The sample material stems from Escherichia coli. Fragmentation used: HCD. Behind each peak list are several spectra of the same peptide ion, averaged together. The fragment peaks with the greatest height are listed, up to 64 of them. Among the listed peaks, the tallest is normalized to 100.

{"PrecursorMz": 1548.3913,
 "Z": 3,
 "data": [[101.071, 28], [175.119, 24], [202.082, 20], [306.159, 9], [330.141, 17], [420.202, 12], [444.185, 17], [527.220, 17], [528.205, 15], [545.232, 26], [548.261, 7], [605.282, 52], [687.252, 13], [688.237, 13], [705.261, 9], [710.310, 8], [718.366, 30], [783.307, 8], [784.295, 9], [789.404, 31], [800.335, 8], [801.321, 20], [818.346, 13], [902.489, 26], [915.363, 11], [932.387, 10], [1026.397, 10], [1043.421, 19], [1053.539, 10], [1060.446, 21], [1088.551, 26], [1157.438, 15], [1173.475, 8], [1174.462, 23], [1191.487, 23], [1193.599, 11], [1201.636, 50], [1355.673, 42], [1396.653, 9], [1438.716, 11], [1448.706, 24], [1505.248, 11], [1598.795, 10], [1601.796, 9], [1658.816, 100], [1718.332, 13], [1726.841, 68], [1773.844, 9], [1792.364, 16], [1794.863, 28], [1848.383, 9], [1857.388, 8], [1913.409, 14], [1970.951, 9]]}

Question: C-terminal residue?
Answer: R (arginine).

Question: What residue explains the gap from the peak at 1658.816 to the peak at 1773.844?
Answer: gap=115.028; residue=aspartate (D); residue mass=115.027

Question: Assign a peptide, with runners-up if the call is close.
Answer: SNQNTC[Carbamidomethyl]INQMPC[Carbamidomethyl]VSLGEPVERGDVLADGPSTDLGELALGQNMR
Reliability: near certain

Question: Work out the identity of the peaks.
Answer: 101.071 = imm Q | 175.119 = y1 | 202.082 = b2 | 306.159 = y2 | 330.141 = b3 | 420.202 = y3 | 444.185 = b4 | 527.220 = b5-H2O | 528.205 = b5-NH3 | 545.232 = b5 | 548.261 = y4 | 605.282 = y5 | 687.252 = b6-H2O | 688.237 = b6-NH3 | 705.261 = b6 | 718.366 = y6 | 789.404 = y7 | 800.335 = b7-H2O | 801.321 = b7-NH3 | 818.346 = b7 | 902.489 = y8 | 915.363 = b8-NH3 | 932.387 = b8 | 1043.421 = b9-NH3 | 1060.446 = b9 | 1088.551 = y10 | 1173.475 = b10-H2O | 1174.462 = b10-NH3 | 1191.487 = b10 | 1201.636 = y11 | 1355.673 = y26^2 | 1448.706 = y28^2 | 1505.248 = y29^2 | 1601.796 = y15 | 1658.816 = y16 | 1718.332 = y33-NH3^2 | 1726.841 = y33^2 | 1773.844 = y17 | 1792.364 = y34^2 | 1913.409 = y36^2

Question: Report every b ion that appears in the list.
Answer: b2, b3, b4, b5, b6, b7, b8, b9 and b10.